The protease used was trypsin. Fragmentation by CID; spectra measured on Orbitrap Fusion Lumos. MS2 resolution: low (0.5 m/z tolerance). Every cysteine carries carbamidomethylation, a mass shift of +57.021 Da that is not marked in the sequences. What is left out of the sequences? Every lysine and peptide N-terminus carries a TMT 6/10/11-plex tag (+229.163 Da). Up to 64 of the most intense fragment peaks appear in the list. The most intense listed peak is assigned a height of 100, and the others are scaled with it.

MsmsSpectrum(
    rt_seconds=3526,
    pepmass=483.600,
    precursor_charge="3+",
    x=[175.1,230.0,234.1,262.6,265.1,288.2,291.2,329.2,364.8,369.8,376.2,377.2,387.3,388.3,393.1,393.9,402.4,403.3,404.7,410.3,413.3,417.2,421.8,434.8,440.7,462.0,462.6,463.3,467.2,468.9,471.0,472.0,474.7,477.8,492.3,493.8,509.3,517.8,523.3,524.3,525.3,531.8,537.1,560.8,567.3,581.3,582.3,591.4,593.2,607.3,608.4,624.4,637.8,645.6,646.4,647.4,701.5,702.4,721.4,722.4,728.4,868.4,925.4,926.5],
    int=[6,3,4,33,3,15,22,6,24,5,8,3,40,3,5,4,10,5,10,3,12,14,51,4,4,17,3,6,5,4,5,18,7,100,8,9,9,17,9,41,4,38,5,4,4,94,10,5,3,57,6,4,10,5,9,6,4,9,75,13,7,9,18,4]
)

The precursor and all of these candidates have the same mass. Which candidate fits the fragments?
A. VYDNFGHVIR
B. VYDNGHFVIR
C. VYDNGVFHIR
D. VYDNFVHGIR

Answer: A
Matching the b and y ions to the spectrum gives 19 for A, 14 for B, 12 for C and 14 for D.

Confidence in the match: confident, 99%
Fragment ions:
- 175.1: y1
- 262.6: y4(2+)
- 288.2: y2
- 291.2: y5(2+)
- 329.2: b1
- 364.8: y6(2+)
- 387.3: y3
- 388.3: y3 13C
- 421.8: y7(2+)
- 434.8: b5(2+)
- 463.3: b6(2+)
- 477.8: parent-18(3+)
- 492.3: b2
- 524.3: y4
- 525.3: y4 13C
- 531.8: b7(2+)
- 560.8: y9(2+)
- 581.3: y5 or b8(2+)
- 607.3: b3
- 608.4: b3 13C
- 637.8: b9(2+)
- 721.4: b4
- 722.4: b4 13C
- 728.4: y6
- 868.4: b5
- 925.4: b6
- 926.5: b6 13C